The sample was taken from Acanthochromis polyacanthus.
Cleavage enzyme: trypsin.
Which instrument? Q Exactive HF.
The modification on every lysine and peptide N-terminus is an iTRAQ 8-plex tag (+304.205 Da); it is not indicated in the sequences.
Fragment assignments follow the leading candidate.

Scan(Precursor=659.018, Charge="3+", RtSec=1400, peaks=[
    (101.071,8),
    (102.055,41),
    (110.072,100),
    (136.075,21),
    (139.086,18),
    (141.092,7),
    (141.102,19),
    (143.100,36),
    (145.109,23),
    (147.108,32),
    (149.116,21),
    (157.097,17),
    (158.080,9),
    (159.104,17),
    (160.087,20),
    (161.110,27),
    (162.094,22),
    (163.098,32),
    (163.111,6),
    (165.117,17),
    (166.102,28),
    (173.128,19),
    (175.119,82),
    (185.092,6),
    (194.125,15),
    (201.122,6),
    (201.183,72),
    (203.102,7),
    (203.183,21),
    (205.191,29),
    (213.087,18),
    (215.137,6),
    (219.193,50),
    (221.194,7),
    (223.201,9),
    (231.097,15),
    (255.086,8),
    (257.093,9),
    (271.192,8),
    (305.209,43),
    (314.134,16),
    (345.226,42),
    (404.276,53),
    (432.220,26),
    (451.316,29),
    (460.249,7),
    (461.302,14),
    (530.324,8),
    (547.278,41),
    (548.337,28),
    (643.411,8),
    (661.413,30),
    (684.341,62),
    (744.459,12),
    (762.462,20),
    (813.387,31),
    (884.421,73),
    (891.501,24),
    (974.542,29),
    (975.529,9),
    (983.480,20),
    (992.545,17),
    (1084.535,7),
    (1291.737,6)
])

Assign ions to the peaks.
175.12	y1
345.23	y3
460.25	y4
547.28	y5
684.34	y6
813.39	y7
884.42	y8
983.48	y9
1084.54	y10
404.28	b1
461.30	b2
548.34	b3
661.41	b4
762.46	b5
891.50	b6
992.55	b7
530.32	b3-H2O
643.41	b4-H2O
744.46	b5-H2O
974.54	b7-H2O
173.13	int SL-CO
201.12	int SL
203.10	int TE-CO
213.09	int TE-H2O
215.14	int LT
231.10	int TE
102.06	imm. E
110.07	imm. H
305.21	tag ion

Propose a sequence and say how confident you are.
VGSLTETVAQ[Deamidated]HSDAVR (confidence 0.99)

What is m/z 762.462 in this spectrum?
m/z 762.462: b5, the first 5 residues (VGSLT), charge 1+.